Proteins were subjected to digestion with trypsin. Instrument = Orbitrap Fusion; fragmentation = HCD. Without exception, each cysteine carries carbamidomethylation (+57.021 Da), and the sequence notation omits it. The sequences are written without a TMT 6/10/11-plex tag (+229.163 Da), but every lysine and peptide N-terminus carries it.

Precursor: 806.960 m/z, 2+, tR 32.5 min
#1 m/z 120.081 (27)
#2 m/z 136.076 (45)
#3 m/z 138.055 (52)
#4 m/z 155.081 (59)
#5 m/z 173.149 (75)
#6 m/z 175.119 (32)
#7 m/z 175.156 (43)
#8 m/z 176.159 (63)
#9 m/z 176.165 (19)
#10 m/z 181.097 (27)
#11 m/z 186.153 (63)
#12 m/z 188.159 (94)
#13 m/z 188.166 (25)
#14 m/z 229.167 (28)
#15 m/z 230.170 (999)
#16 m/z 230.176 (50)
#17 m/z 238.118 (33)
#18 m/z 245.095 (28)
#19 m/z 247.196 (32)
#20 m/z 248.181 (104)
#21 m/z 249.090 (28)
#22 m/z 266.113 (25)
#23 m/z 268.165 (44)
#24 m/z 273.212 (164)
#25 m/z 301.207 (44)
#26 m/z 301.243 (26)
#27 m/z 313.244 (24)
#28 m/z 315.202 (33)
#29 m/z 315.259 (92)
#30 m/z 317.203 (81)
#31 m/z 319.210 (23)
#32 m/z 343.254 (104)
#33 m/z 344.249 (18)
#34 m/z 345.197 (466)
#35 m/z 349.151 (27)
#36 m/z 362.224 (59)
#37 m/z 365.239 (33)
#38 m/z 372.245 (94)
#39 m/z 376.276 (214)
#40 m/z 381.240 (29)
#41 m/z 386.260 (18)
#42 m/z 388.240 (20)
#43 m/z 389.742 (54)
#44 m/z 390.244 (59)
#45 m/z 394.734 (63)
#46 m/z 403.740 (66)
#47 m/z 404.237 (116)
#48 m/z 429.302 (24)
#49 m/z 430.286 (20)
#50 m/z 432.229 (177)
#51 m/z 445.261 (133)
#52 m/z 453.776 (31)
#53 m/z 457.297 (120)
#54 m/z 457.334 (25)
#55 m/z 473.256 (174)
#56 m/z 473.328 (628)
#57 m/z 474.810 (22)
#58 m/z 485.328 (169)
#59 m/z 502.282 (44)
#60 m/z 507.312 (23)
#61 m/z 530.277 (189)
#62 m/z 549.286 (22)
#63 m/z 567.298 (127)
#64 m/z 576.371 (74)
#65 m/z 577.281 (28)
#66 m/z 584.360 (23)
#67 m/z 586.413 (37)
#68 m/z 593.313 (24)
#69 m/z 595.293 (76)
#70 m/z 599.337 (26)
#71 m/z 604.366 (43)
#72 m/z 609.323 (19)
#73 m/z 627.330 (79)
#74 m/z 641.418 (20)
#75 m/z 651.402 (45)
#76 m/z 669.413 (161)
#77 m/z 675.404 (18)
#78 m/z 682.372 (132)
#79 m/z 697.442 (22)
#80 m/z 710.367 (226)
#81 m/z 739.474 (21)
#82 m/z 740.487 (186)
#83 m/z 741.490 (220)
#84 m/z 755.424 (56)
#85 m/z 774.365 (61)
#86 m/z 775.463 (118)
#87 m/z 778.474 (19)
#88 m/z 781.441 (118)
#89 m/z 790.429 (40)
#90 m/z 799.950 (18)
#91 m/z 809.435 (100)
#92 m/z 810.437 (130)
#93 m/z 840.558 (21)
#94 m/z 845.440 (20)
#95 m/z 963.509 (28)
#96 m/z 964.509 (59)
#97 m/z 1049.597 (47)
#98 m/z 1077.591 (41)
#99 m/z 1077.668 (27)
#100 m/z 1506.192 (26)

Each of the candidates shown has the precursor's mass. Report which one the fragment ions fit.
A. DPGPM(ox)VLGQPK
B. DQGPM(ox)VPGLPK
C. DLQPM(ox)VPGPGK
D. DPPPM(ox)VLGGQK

DQGPM(ox)VPGLPK, option B.

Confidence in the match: 99%
Assigned peaks: 230.170 [tag ion]; 473.328 [y2]; 345.197 [b1]; 710.367 [b5-CH4SO]; 376.276 [y1]; 530.277 [b3]; 740.487 [y5]; 473.256 [b2]; 445.261 [a2]; 809.435 [b6-CH4SO]; 317.203 [a1]; 627.330 [b4]; 774.365 [b5]; 268.165 [int. PGL]; 502.282 [a3]; 586.413 [y3]; 963.509 [b8-CH4SO]; 599.337 [a4]; 609.323 [b4-H2O]